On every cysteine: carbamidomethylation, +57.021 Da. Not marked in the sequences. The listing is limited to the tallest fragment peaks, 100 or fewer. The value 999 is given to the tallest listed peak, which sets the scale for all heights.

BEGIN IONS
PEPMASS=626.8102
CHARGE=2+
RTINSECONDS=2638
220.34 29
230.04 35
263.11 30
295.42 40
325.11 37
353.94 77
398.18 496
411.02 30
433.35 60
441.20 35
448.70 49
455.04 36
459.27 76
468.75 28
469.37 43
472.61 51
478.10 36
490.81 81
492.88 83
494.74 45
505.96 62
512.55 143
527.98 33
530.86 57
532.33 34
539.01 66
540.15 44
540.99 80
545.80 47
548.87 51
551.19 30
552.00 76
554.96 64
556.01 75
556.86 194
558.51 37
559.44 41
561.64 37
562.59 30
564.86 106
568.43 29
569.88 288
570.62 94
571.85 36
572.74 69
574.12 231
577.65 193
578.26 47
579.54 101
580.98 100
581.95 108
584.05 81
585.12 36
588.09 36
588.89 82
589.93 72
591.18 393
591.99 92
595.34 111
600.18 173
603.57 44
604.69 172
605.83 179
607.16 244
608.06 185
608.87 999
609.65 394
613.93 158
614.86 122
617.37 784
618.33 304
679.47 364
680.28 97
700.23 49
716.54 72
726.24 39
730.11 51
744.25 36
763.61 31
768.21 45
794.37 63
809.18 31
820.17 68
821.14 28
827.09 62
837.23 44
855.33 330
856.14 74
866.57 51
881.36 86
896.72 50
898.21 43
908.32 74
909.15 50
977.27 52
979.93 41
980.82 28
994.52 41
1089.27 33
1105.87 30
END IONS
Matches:
1. SGEANDPLAPGPK, 0.99
Formula: C53H85N15O20; Theoretical neutral mass: 1251.6095 Da; Bond coverage: 4 of 12; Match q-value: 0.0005; Observed mass: 1251.606 Da
Assigned peaks:
398.18 → y4
469.37 → y5 +A
679.47 → y7 +PL
794.37 → y8 +D
459.27 → b5
574.12 → b6 +D
855.33 → b9 +PLA
441.20 → b5-H2O
837.23 → b9-H2O
617.37 → precursor-H2O++
680.28 → y7 13C
856.14 → b9 13C

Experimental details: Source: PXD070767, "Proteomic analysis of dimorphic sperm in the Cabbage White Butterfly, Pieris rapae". The biological material was derived from Pieris rapae rapae. Conditions of this sample: health: wild-caught adult male. Enzyme used for proteolysis: trypsin. Fragmentation: CID; instrument: Orbitrap Fusion Lumos. Fragment masses are of low resolution, good to about 0.5 m/z.